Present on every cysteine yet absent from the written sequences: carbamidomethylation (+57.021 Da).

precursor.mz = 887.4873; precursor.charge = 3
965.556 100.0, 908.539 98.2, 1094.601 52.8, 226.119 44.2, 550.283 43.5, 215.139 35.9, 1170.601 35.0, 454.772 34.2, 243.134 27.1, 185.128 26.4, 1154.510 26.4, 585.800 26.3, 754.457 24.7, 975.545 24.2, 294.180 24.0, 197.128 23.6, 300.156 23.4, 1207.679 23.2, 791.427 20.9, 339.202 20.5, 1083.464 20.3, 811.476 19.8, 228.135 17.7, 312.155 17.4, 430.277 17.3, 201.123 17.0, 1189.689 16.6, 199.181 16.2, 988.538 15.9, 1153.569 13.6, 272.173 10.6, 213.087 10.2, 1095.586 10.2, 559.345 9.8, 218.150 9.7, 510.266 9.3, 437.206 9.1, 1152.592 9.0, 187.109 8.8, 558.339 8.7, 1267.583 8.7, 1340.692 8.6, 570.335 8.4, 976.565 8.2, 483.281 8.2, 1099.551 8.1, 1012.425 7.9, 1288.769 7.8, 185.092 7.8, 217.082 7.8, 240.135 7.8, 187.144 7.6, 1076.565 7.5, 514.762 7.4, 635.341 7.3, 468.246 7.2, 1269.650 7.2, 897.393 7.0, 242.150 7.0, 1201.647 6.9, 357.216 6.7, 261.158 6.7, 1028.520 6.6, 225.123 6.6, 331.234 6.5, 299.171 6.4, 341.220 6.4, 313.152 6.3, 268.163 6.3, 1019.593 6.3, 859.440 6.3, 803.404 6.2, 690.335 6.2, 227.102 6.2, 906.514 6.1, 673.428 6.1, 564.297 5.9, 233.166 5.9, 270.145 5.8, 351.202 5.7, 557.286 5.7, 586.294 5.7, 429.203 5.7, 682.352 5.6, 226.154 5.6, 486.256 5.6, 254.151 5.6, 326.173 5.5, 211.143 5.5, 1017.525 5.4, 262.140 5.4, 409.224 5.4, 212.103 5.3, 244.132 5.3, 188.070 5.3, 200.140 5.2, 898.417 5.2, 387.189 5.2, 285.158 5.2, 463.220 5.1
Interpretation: GMGSGLLQNLGAAVAILEGPGPVQGVVR
P(correct): 90%
Modified residues: none
Formula: C116H198N34O35S
Monoisotopic mass: 2659.4480 Da
Precursor mass error: -3.0 ppm
Explained intensity: 40%
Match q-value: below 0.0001
Source protein: Superoxide dismutase copper chaperone (CCS, A0ABI8AS91)
Residues: 77-104
Species: Felis catus
Identified fragments:
212.103: internal GPG
242.150: internal LGA
254.151: internal GPV
285.158: internal NLG
299.171: internal GAAV
300.156: internal LEG
351.202: internal PGPV
430.277: y4
454.772: y9²⁺
483.281: y10²⁺
558.339: y5
754.457: y7
811.476: y8
908.539: y9
965.556: y10
1028.520: b11
1076.565: y11-H2O
1094.601: y11
1099.551: b12
1152.592: b13-H2O
1153.569: b13-NH3
1170.601: b13
1189.689: y12-H2O
1207.679: y12
1269.650: b14
1340.692: b15

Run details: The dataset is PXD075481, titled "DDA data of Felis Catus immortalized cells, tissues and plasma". The sample comes from Felis catus. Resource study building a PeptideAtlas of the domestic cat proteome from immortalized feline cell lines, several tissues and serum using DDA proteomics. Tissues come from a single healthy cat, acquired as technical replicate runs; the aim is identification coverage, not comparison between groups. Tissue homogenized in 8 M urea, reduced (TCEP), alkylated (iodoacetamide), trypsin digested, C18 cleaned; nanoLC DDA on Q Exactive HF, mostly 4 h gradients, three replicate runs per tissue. Proteolytic enzyme: trypsin. The mass spectrometer used was Q Exactive HF, with HCD as the fragmentation method.